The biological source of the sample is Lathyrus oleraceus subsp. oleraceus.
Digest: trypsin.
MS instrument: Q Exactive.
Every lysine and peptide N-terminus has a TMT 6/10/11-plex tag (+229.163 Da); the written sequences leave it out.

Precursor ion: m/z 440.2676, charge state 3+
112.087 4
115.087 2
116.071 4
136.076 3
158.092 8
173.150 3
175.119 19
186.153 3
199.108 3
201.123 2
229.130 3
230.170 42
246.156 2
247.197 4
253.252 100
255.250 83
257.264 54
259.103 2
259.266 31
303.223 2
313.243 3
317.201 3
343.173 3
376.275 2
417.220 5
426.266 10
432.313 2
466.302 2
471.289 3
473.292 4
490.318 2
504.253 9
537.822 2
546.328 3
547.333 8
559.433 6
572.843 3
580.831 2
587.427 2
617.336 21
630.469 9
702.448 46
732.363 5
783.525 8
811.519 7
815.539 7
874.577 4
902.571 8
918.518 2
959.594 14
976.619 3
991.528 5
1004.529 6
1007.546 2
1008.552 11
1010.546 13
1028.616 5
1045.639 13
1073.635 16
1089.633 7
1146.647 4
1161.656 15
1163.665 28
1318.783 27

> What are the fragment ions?
230.170 (whole tag), 1318.783 (prec), 617.336 (y6), 175.119 (y1), 1073.635 (b6), 959.594 (b5), 1045.639 (a6), 504.253 (y5), 902.571 (b4), 158.092 (y1-17), 815.539 (b3), 559.433 (a1), 732.363 (y7), 417.220 (y4), 874.577 (a4), 112.087 (immonium R-17), 343.173 (y3-17), 572.843 (b7^2+), 229.130 (y2-17), 259.103 (int. SGN), 246.156 (y2), 587.427 (b1)

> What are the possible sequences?
KDISGNAR - 0.99